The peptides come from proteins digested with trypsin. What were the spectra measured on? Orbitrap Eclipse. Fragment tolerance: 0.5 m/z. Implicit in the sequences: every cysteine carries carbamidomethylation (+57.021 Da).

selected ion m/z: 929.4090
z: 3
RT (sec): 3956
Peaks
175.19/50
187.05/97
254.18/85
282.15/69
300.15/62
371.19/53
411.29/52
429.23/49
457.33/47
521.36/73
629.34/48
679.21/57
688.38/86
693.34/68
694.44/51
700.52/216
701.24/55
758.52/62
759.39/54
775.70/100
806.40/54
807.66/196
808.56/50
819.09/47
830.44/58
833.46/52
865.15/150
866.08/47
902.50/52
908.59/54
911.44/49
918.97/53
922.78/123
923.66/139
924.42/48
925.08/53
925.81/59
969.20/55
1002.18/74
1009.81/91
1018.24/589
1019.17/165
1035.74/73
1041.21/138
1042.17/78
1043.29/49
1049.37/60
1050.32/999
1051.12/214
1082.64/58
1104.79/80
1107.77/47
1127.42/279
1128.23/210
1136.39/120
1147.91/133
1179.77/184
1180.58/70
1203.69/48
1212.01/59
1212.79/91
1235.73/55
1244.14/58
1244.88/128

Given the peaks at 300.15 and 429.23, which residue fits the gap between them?
Here the gap is 129.08, a match for glutamate (E) with its residue mass of 129.04.

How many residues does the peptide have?
25 residues long.

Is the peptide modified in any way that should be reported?
Yes. On the peptide: oxidation on M23.

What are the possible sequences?
EGIESGDPGTDDGRFYFHLGDAM(ox)QR [confident, 99%]

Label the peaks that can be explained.
1050.32  y18++
1127.42  y20-H2O++ or y20-NH3++
700.52  y18+++
807.66  y13++
1179.77  y21++
865.15  y14++
923.66  p-H2O+++
1041.21  y18-H2O++
922.78  y15++ or b17++
1136.39  y20++
187.05  b2
688.38  b7
521.36  y4
282.15  b3-H2O
693.34  y6
300.15  b3
1244.14  y22++
806.40  y7
175.19  y1
429.23  b4
1107.77  y19++

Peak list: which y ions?
y1, y4, y6, y7, y13, y14, y18, y19, y20, y21 and y22.

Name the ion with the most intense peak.
Peak m/z 1050.32 -> y18++: the last 18 residues (PGTDDGRFYFHLGDAMQR), charge 2+.

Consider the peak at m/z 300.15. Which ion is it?
The ion at m/z 300.15 is b3, corresponding to the first 3 residues (EGI), charge 1+.